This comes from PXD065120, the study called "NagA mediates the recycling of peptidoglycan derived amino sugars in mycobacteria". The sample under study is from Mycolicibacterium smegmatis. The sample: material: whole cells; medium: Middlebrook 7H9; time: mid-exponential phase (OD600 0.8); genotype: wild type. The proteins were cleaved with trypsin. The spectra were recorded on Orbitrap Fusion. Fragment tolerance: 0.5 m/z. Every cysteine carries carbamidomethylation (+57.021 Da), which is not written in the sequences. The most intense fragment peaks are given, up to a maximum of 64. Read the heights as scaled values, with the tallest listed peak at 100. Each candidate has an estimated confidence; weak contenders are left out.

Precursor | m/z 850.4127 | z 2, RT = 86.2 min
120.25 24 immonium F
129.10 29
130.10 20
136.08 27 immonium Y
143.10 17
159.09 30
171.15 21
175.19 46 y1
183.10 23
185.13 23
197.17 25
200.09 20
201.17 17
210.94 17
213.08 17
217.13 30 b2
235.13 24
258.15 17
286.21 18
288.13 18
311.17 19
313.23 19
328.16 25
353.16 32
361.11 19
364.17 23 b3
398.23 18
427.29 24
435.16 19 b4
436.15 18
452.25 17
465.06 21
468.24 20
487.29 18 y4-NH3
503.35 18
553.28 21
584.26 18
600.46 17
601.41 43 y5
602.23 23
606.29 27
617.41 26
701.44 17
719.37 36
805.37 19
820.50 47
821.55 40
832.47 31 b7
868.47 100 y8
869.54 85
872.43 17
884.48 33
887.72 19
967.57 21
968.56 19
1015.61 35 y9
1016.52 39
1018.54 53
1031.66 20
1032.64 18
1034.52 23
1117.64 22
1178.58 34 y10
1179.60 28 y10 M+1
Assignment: SEM[Oxidation]ASYFPAVPMVVR
Chance of being right: 99%
Close rivals: none in contention
PTMs: oxidation on M3 | Formula: C76H118N18O22S2 | Bonds covered: 8 of 14 | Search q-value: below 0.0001 | Observed mass: 1698.811 Da | Order not fixed by the main ion series: S1-E2, P8-V10, P11-V14